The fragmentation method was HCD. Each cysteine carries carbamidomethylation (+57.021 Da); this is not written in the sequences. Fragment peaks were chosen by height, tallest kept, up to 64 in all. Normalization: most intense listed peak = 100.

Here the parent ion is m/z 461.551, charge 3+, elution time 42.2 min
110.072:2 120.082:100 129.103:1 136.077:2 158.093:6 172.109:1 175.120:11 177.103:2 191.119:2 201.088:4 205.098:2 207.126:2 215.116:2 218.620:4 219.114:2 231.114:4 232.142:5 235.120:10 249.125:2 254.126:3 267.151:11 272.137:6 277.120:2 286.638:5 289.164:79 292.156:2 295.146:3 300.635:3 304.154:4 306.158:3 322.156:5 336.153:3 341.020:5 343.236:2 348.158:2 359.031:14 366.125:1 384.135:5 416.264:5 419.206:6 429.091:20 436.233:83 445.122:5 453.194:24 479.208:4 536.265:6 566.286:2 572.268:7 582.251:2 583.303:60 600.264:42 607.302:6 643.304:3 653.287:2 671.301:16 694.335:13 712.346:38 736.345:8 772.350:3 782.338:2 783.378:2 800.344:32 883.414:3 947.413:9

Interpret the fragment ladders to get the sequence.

The neutral mass calculated from the precursor m/z 461.551 and charge 3+ is 1381.631 Da.

The y series is read from the C-terminus and starts from water plus a proton (19.018):
y1 175.120: +156.102 = R
y2 232.142: +57.022 = G
y3 289.164: +57.022 = G
y4 436.233: +147.069 = F
y5 583.303: +147.070 = F
y6 712.346: +129.043 = E
y7 783.378: +71.032 = A
The whole peptide (MH+) lies 599.26 above the last y ion, matching a gap, left open

Series: b; read from: N-terminus; start: a proton (1.007):
b2 235.120: +234.113 = a mass that would fit A + Y, or F + S, or H + P
b3 306.158: +71.038 = A
b4 453.194: +147.036 = M(+15.99)
b5 600.264: +147.070 = F
b6 671.301: +71.037 = A
b7 800.344: +129.043 = E
b8 947.413: +147.069 = F

From these steps alone: [234.113 Da]AM[Oxidation]FAEFFGGR.

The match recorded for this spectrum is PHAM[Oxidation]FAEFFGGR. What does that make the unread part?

- PH: calculated 234.112, observed 234.113
Whole peptide: calculated 1381.624 Da, measured 1381.631.

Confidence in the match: confident
Annotation:
110.072: H immonium
120.082: F immonium
158.093: y1-NH3
175.120: y1
177.103: FG-CO internal
191.119: FA-CO internal
201.088: AE internal
205.098: FG internal
207.126: a2
215.116: y2-NH3
218.620: y4²⁺
219.114: FA internal
232.142: y2
235.120: b2
249.125: EF-CO internal
267.151: FF-CO internal
272.137: y3-NH3
277.120: EF internal
289.164: y3
292.156: y5²⁺
295.146: FF internal
300.635: b5²⁺
306.158: b3
336.153: b6²⁺
348.158: FAE internal
419.206: y4-NH3
436.233: y4
453.194: b4
536.265: b5-CH4SO
572.268: a5
582.251: b5-H2O
583.303: y5
600.264: b5
607.302: b6-CH4SO
643.304: a6
653.287: b6-H2O
671.301: b6
694.335: y6-H2O
712.346: y6
736.345: b7-CH4SO
772.350: a7
782.338: b7-H2O
783.378: y7
800.344: b7
883.414: b8-CH4SO
947.413: b8